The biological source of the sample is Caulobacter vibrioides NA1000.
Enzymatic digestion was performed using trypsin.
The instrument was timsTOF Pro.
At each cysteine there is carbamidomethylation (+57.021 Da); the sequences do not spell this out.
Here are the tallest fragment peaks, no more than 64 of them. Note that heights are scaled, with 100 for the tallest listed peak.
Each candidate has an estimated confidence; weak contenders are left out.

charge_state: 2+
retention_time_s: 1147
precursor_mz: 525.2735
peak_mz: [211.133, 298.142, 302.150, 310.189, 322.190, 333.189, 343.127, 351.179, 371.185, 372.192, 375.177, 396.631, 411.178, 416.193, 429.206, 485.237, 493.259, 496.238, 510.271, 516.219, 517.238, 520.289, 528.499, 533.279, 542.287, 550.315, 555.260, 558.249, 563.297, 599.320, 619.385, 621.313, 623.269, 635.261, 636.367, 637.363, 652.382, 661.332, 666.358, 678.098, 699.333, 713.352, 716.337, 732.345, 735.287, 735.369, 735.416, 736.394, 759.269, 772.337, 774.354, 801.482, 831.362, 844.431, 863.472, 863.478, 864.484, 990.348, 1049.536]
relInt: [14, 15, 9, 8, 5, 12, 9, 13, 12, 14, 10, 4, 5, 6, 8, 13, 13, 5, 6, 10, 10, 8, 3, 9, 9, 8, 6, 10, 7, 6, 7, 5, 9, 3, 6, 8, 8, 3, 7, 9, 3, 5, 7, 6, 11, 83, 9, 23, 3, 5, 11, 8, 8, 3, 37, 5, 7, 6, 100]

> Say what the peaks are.
| m/z | ion |
|---|---|
| 1049.536 | p |
| 735.369 | y7 |
| 863.472 | y8 |
| 298.142 | b3-NH3 |
| 372.192 | b4 |
| 533.279 | y4-NH3 |
| 429.206 | b5 |
| 599.320 | b7 |
| 322.190 | y2 |
| 661.332 | y6-NH3 |

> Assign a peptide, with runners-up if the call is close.
DAKGGAVEFR [0.99]